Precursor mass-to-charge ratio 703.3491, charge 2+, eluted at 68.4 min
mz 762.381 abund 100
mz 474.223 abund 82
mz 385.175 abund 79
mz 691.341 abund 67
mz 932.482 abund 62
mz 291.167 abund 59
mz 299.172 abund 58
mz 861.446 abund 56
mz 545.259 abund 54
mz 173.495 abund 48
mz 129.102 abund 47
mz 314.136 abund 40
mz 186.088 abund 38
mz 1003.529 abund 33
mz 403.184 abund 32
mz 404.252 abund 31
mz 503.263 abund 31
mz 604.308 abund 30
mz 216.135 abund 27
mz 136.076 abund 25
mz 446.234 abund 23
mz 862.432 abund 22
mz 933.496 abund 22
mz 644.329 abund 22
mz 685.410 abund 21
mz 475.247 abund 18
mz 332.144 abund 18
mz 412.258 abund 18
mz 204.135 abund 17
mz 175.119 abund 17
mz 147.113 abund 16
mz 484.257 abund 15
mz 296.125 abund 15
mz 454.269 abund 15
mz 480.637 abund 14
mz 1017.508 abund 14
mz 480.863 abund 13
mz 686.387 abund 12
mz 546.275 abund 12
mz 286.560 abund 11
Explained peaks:
* 175.119 = y1
* 314.136 = b3-18
* 332.144 = b3
* 385.175 = b4-18
* 403.184 = b4
* 446.234 = y4
* 474.223 = b5
* 503.263 = y5
* 545.259 = b6
* 604.308 = y6
* 644.329 = b7
* 691.341 = y7
* 762.381 = y8
* 861.446 = y9
* 932.482 = y10
* 1003.529 = y11
Proposed peptide: [+27.9949]-TTTAAAVASTGPSSR (probable)
Modifications: formylation on the N-terminus | Calculated mass: 1404.6845 Da | Mass error: -0.6 ppm | Matched intensity: 56% | Cleavages seen: 10 of 14 | Protein match: Microtubule-associated protein 4 (MAP4, P27816) | Neutral mass: 1404.684 Da

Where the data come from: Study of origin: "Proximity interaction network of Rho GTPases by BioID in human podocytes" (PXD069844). Sample source (organism): Homo sapiens. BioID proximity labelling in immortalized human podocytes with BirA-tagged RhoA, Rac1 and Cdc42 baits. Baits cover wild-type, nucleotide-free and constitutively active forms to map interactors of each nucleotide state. Sample conditions: material: immortalized podocytes, streptavidin pulldown; treatment: BioID bait Cdc42; genotype: wild type. Proteolysis: trypsin. The instrument was Orbitrap Fusion.